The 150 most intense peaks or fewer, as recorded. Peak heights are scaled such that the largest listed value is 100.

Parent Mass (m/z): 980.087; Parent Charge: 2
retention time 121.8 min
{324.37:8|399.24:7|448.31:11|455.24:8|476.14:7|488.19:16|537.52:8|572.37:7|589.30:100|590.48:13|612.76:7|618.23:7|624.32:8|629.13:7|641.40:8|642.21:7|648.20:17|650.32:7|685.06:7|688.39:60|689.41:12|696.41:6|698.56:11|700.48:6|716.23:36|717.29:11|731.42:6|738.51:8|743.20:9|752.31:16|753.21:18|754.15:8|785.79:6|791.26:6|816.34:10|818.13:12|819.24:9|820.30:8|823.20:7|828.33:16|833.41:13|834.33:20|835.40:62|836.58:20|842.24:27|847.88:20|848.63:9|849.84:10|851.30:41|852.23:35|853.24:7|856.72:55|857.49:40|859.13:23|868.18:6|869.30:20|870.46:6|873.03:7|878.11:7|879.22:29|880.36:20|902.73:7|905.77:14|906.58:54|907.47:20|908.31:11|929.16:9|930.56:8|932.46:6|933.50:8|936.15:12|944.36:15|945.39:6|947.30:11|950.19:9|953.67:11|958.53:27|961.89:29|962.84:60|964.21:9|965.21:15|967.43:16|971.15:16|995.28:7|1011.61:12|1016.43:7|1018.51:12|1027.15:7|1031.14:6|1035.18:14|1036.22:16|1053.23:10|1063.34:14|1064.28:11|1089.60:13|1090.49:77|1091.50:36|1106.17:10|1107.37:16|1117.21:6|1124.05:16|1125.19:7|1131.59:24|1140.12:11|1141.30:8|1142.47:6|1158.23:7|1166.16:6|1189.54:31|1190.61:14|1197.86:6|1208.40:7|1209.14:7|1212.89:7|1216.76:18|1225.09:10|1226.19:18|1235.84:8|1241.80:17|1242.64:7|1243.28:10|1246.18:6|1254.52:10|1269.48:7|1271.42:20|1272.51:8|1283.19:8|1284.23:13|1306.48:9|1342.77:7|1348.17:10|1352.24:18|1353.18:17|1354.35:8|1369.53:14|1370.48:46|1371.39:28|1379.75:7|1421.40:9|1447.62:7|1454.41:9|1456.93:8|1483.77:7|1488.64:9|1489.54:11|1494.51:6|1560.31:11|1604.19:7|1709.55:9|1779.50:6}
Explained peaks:
  589.30 y5
  688.39 y6 +V
  835.40 y7 +F
  906.58 y8 +A
  1090.49 y10 +LA
  1189.54 y11 +V
  716.23 y13^2+ +NQ
  1488.64 y14 +G
  859.13 y16^2+ +LD
  869.30 b8
  1053.23 b10 +LA
  1271.42 b12 +AF
  1370.48 b13 +V
  572.37 y5-NH3
  752.31 b7-H2O
  753.21 b7-NH3
  851.30 b8-H2O
  1107.37 b11-NH3
  1254.52 b12-NH3
  971.15 parent-H2O^2+
  590.48 y5 13C
  689.41 y6 13C
  754.15 b7-NH3 13C
  836.58 y7 13C
  870.46 b8 13C
  907.47 y8 13C
  1091.50 y10 13C
  1190.61 y11 13C
  1272.51 b12 13C
  1371.39 b13 13C
Best hit: ELLDGNQVLAAFVPLLLK[Label:13C(6)]
Probability correct: 99%
Monoisotopic mass: 1958.1548 Da
Bonds covered: 9 of 17
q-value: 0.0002
Protein's organism: Mus musculus

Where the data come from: The sample is from Mus musculus. Sample conditions: strain: TtT/GF; material: cultured cells; silac mix: vehicle (light) and SB431542 TGFβ receptor I inhibitor (heavy); fraction: fraction 2. The protein sample was treated with trypsin for digestion. Spectrometer: LTQ Orbitrap. Expect fragment mass errors of up to 0.5 m/z.